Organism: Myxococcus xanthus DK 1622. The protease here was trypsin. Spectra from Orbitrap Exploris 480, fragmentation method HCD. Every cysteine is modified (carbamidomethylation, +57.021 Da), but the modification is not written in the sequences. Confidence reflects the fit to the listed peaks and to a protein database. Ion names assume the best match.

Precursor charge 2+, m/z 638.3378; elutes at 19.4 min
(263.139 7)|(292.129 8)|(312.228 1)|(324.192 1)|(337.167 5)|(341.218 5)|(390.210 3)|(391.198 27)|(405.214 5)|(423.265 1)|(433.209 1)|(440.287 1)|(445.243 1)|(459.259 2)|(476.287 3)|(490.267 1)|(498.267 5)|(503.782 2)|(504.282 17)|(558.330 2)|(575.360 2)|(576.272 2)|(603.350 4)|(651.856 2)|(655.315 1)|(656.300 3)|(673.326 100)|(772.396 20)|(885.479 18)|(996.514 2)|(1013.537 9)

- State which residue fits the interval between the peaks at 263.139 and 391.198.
  The gap is 128.059, which matches glutamine (Q), residue mass 128.059.

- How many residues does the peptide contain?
  11 residues in total.

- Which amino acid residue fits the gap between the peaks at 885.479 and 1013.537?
  The separation is 128.058, consistent with glutamine (Q) at residue mass 128.059.

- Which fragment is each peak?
  b2 at 263.139; int(YQ) at 292.129; y6++ at 337.167; int(QLV) at 341.218; y3 at 390.210; b3 at 391.198; int(YQL) at 405.214; a4 at 476.287; y9-H2O++ at 498.267; b4 at 504.282; y5 at 576.272; b5 at 603.350; y6-H2O at 655.315; y6-NH3 at 656.300; y6 at 673.326; y7 at 772.396; y8 at 885.479; y9-NH3 at 996.514; y9 at 1013.537

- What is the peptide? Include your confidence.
  VYQLVPGESQR (confidence 99%)

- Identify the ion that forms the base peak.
  For m/z 673.326, the assignment is y6: the last 6 residues (PGESQR), charge 1+.

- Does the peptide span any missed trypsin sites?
  Zero.

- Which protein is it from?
  Glu/Leu/Phe/Val dehydrogenase family protein (MXAN_4327, Q1D4C2), residues 115 to 125.